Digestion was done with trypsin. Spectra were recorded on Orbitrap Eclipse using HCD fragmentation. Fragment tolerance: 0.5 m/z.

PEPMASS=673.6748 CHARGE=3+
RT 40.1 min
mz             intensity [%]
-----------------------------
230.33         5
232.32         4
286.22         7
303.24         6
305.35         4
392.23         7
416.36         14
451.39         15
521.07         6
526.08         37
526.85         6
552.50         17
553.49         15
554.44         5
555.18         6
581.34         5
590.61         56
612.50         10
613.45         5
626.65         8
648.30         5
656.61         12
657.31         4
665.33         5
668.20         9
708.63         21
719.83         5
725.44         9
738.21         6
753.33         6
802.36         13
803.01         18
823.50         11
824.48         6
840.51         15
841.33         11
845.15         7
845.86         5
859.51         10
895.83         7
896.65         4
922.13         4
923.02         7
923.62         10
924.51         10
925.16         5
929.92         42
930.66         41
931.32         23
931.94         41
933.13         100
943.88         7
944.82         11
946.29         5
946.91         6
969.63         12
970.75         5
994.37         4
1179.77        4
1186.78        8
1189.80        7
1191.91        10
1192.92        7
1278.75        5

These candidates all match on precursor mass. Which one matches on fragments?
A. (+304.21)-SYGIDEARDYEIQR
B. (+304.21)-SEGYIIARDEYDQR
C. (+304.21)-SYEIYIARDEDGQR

A fits best.

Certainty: 0.99
Ions assigned:
286.22,y2-NH3
303.24,y2
392.23,b1
416.36,y3
521.07,b7 2+
526.08,y8 2+
590.61,y9 2+
612.50,b3
613.45,b3 13C
656.61,b9 2+
725.44,b4
738.21,b10 2+
802.36,b11 2+
823.50,y6
824.48,y6 13C
840.51,b5
841.33,b5 13C
923.02,b13 2+
969.63,b6
970.75,b6 13C
1179.77,y9